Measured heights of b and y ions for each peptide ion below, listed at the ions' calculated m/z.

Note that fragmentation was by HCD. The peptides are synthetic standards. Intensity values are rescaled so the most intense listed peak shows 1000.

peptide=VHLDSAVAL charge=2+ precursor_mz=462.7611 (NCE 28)
mz=132.10 int=640 <y1>
mz=203.14 int=740 <y2>
mz=237.13 int=120 <b2>
mz=302.21 int=10 <y3>
mz=312.16 int=20 <b6++>
mz=350.22 int=100 <b3>
mz=361.70 int=30 <b7++>
mz=465.25 int=70 <b4>
mz=552.28 int=70 <b5>
mz=623.31 int=1000 <b6>
mz=722.38 int=920 <b7>
mz=793.42 int=320 <b8>

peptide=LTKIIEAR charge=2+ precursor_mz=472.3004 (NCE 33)
mz=175.12 int=290 <y1>
mz=215.14 int=220 <b2>
mz=246.16 int=340 <y2>
mz=343.23 int=40 <b3>
mz=365.23 int=360 <y6++>
mz=375.20 int=120 <y3>
mz=456.32 int=100 <b4>
mz=488.28 int=680 <y4>
mz=601.37 int=1000 <y5>
mz=729.46 int=810 <y6>

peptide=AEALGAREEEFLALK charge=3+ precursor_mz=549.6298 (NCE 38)
mz=147.11 int=550 <y1>
mz=201.09 int=1000 <b2>
mz=260.20 int=340 <y2>
mz=272.12 int=260 <b3>
mz=331.23 int=200 <y3>
mz=444.32 int=50 <y4>
mz=591.39 int=40 <y5>
mz=603.33 int=30 <y10++>
mz=631.84 int=260 <y11++>
mz=688.38 int=130 <y12++>
mz=720.43 int=10 <y6>
mz=723.90 int=230 <y13++>
mz=788.42 int=30 <y14++>
mz=1316.65 int=30 <b12>

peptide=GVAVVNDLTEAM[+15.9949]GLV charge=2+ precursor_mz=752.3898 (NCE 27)
mz=118.09 int=120 <y1>
mz=157.10 int=270 <b2>
mz=228.13 int=900 <b3>
mz=231.17 int=350 <y2>
mz=288.19 int=110 <y3>
mz=327.20 int=1000 <b4>
mz=426.27 int=350 <b5>
mz=435.23 int=140 <y4>
mz=506.26 int=140 <y5>
mz=635.31 int=110 <y6>
mz=655.34 int=120 <b7>
mz=768.43 int=160 <b8>
mz=869.47 int=150 <b9>
mz=998.52 int=160 <b10>
mz=1069.55 int=240 <b11>
mz=1177.58 int=300 <y11>
mz=1216.59 int=160 <b12>
mz=1273.61 int=540 <b13>

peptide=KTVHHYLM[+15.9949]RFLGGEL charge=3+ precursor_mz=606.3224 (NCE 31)
mz=132.10 int=1000 <y1>
mz=302.17 int=73 <b5++>
mz=329.22 int=24 <b3>
mz=375.19 int=98 <y4>
mz=383.70 int=98 <b6++>
mz=440.25 int=73 <b7++>
mz=466.28 int=146 <b4>
mz=591.81 int=98 <b9++>
mz=603.34 int=122 <b5>
mz=665.35 int=73 <b10++>
mz=676.34 int=122 <y11++>
mz=721.89 int=171 <b11++>
mz=744.87 int=122 <y12++>
mz=750.40 int=122 <b12++>
mz=766.40 int=24 <b6>
mz=778.91 int=244 <b13++>
mz=791.44 int=49 <y7>
mz=794.41 int=171 <y13++>
mz=843.43 int=756 <b14++>
mz=844.93 int=268 <y14++>
mz=1051.56 int=98 <y9>
mz=1214.62 int=73 <y10>
mz=1351.68 int=24 <y11>

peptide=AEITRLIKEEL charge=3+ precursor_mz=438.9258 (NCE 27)
mz=132.10 int=50 <y1>
mz=201.09 int=180 <b2>
mz=261.14 int=10 <y2>
mz=390.19 int=10 <y3>
mz=450.78 int=10 <y7++>
mz=501.30 int=250 <y8++>
mz=518.28 int=50 <y4>
mz=557.85 int=1000 <y9++>
mz=592.34 int=20 <b10++>
mz=622.37 int=320 <y10++>
mz=631.37 int=10 <y5>
mz=1001.60 int=20 <y8>

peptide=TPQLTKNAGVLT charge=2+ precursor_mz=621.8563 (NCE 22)
mz=120.07 int=50 <y1>
mz=199.11 int=60 <b2>
mz=233.15 int=350 <y2>
mz=327.17 int=40 <b3>
mz=389.24 int=30 <y4>
mz=440.25 int=110 <b4>
mz=456.25 int=30 <b9++>
mz=505.79 int=380 <b10++>
mz=522.81 int=100 <y10++>
mz=541.30 int=60 <b5>
mz=562.33 int=1000 <b11++>
mz=571.33 int=250 <y11++>
mz=574.32 int=40 <y6>
mz=669.39 int=50 <b6>
mz=702.41 int=50 <y7>
mz=783.44 int=20 <b7>
mz=803.46 int=140 <y8>
mz=854.47 int=80 <b8>
mz=911.49 int=60 <b9>
mz=916.55 int=90 <y9>
mz=1010.56 int=510 <b10>
mz=1044.60 int=80 <y10>
mz=1123.65 int=50 <b11>

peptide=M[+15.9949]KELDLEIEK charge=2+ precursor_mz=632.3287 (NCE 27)
mz=147.11 int=300 <y1>
mz=276.14 int=370 <b2>
mz=276.16 int=160 <y2>
mz=389.24 int=260 <y3>
mz=405.18 int=370 <b3>
mz=438.21 int=50 <b7++>
mz=494.75 int=30 <b8++>
mz=518.28 int=200 <y4>
mz=558.81 int=140 <y9++>
mz=631.37 int=450 <y5>
mz=633.29 int=270 <b5>
mz=746.39 int=360 <y6>
mz=859.48 int=540 <y7>
mz=875.42 int=230 <b7>
mz=988.52 int=1000 <y8>
mz=1116.61 int=70 <y9>
mz=1117.54 int=130 <b9>

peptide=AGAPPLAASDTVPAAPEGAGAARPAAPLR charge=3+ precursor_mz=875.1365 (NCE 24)
mz=200.10 int=50 <b3>
mz=297.16 int=200 <b4>
mz=507.29 int=300 <b6>
mz=578.33 int=550 <b7>
mz=649.37 int=300 <b8>
mz=667.37 int=100 <y14++>
mz=736.40 int=100 <b9>
mz=786.93 int=1000 <y17++>
mz=836.47 int=150 <y18++>
mz=886.99 int=250 <y19++>
mz=944.51 int=200 <y20++>
mz=988.02 int=550 <y21++>
mz=1023.54 int=800 <y22++>
mz=1051.54 int=100 <b12>
mz=1059.06 int=500 <y23++>
mz=1115.60 int=50 <y24++>
mz=1164.13 int=400 <y25++>

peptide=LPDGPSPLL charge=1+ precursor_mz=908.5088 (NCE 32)
mz=211.14 int=390 <b2>
mz=245.19 int=50 <y2>
mz=326.17 int=70 <b3>
mz=342.24 int=950 <y3>
mz=383.19 int=170 <b4>
mz=429.27 int=90 <y4>
mz=480.25 int=80 <b5>
mz=526.32 int=260 <y5>
mz=567.28 int=690 <b6>
mz=583.34 int=290 <y6>
mz=664.33 int=260 <b7>
mz=698.37 int=60 <y7>
mz=777.41 int=560 <b8>
mz=795.42 int=1000 <y8>

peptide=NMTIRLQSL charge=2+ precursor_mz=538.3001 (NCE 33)
mz=132.10 int=140 <y1>
mz=219.13 int=160 <y2>
mz=246.09 int=140 <b2>
mz=347.14 int=30 <b3>
mz=616.38 int=130 <y5>
mz=729.46 int=300 <y6>
mz=830.51 int=1000 <y7>
mz=857.47 int=140 <b7>
mz=944.50 int=30 <b8>
mz=961.55 int=50 <y8>

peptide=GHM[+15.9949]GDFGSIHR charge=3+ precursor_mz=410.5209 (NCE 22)
mz=156.59 int=120 <y2++>
mz=175.12 int=280 <y1>
mz=195.09 int=800 <b2>
mz=213.13 int=260 <y3++>
mz=256.65 int=380 <y4++>
mz=257.59 int=50 <b5++>
mz=285.16 int=460 <y5++>
mz=312.18 int=910 <y2>
mz=331.12 int=120 <b6++>
mz=342.12 int=120 <b3>
mz=358.70 int=1000 <y6++>
mz=359.63 int=90 <b7++>
mz=403.15 int=120 <b8++>
mz=416.21 int=50 <y7++>
mz=425.26 int=590 <y3>
mz=444.72 int=260 <y8++>
mz=512.29 int=720 <y4>
mz=514.17 int=710 <b5>
mz=518.24 int=770 <y9++>
mz=528.22 int=90 <b10++>
mz=569.32 int=760 <y5>
mz=661.24 int=150 <b6>
mz=716.38 int=120 <y6>
mz=718.26 int=220 <b7>
mz=805.29 int=260 <b8>
mz=888.43 int=20 <y8>
mz=918.38 int=40 <b9>

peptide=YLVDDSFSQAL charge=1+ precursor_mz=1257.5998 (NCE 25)
mz=277.15 int=110 <b2>
mz=331.20 int=80 <y3>
mz=376.22 int=60 <b3>
mz=418.23 int=110 <y4>
mz=491.25 int=100 <b4>
mz=565.30 int=90 <y5>
mz=606.28 int=210 <b5>
mz=652.33 int=50 <y6>
mz=693.31 int=270 <b6>
mz=767.36 int=30 <y7>
mz=840.38 int=370 <b7>
mz=882.38 int=100 <y8>
mz=927.41 int=280 <b8>
mz=981.45 int=100 <y9>
mz=1055.47 int=540 <b9>
mz=1126.51 int=1000 <b10>